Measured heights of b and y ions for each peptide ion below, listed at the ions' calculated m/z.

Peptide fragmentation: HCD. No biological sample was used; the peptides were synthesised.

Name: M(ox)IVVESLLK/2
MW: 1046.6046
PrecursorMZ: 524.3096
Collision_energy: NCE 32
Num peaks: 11
147.1128 140 y1
260.1969 140 y2
261.1267 360 b2
360.1952 280 b3
373.2809 50 y3
459.2636 20 b4
460.3130 180 y4
589.3555 240 y5
688.4240 639 y6
787.4924 999 y7
900.5764 90 y8

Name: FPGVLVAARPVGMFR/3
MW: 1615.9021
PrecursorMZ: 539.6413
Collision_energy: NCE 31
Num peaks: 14
175.1190 30 y1
245.1284 70 b2
302.1499 60 b3
401.2183 30 b4
467.2580 30 y8^2
502.7766 180 y9^2
514.3024 20 b5
552.3108 320 y10^2
608.8528 599 y11^2
613.3708 10 b6
658.3870 160 y12^2
686.8977 999 y13^2
706.3705 50 y6
735.4241 340 y14^2

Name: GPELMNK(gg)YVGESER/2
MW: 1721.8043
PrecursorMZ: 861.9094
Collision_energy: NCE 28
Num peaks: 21
155.0815 90 b2
175.1190 160 y1
284.1241 370 b3
304.1616 70 y2
391.1936 160 y3
397.2082 170 b4
520.2361 80 y4
528.2487 90 b5
577.2576 709 y5
598.2888 50 y9^2
676.3260 390 y6
720.3510 170 y11^2
833.3987 210 y13^2
839.3893 999 y7
884.4294 190 b7
1047.4928 80 b8
1146.5612 210 b9
1195.5702 659 y9
1326.6107 500 y10
1439.6947 150 y11
1568.7373 50 y12

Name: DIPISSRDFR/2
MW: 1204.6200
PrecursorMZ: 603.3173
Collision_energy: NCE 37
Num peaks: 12
175.1190 100 y1
229.1183 30 b2
322.1874 999 y2
326.1711 20 b3
437.2143 20 y3
489.2618 330 y8^2
545.8038 240 y9^2
767.3795 30 y6
769.4203 170 b7
880.4636 20 y7
884.4472 290 b8
977.5163 50 y8

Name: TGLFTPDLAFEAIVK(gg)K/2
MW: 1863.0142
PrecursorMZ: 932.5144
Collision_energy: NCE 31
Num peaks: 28
147.1128 30 y1
159.0764 50 b2
272.1605 370 b3
389.2507 180 y2
419.2289 100 b4
488.3191 170 y3
520.2766 140 b5
601.4032 90 y4
617.3293 20 b6
672.4403 120 y5
672.8797 230 y11^2
723.4036 110 y12^2
732.3563 10 b7
796.9377 20 y13^2
801.4828 120 y6
845.4404 40 b8
853.4798 10 y14^2
916.4775 20 b9
948.5513 200 y7
1019.5884 190 y8
1063.5459 10 b10
1132.6725 90 y9
1247.6995 60 y10
1263.6256 10 b12
1344.7522 999 y11
1376.7096 10 b13
1445.7998 190 y12
1592.8683 50 y13

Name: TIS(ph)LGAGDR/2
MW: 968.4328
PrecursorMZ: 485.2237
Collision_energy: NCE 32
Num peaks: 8
175.1190 180 y1
215.1390 500 b2
347.1674 120 y3
382.1374 70 b3
418.2045 160 y4
475.2259 999 y5
588.3100 320 y6
755.3083 320 y7

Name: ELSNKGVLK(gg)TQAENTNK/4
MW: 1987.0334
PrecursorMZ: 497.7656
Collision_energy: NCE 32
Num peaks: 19
147.1128 150 y1
261.1557 340 y2
362.2034 260 y3
421.2425 50 b8^2
453.2198 40 y8^2
476.2463 729 y4
574.2888 390 y9^2
582.6429 70 y15^3
605.2889 599 y5
629.3253 30 b6
630.8307 320 y10^2
676.3260 999 y6
692.3832 60 b12^2
708.8757 50 y12^2
728.3937 40 b7
772.9232 60 y13^2
804.3846 270 y7
841.4778 140 b8
905.4323 619 y8

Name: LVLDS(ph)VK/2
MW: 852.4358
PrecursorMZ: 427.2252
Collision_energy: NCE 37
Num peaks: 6
147.1128 999 y1
213.1598 529 b2
246.1812 989 y2
528.2065 40 y4
641.2906 310 y5
740.3590 90 y6

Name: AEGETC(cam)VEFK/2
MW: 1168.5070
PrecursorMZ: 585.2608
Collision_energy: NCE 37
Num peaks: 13
147.1128 380 y1
201.0870 989 b2
258.1085 300 b3
294.1812 849 y2
341.6651 20 y5^2
387.1510 30 b4
423.2238 460 y3
522.2922 440 y4
682.3229 410 y5
783.3705 639 y6
912.4131 110 y7
969.4346 999 y8
1098.4772 50 y9

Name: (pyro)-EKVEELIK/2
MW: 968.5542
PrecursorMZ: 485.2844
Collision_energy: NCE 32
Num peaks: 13
147.1128 999 y1
240.1343 599 b2
260.1969 350 y2
339.2027 519 b3
373.2809 150 y3
429.7684 50 y7^2
468.2453 110 b4
502.3235 240 y4
597.2878 190 b5
631.3661 360 y5
710.3719 280 b6
730.4345 430 y6
823.4560 110 b7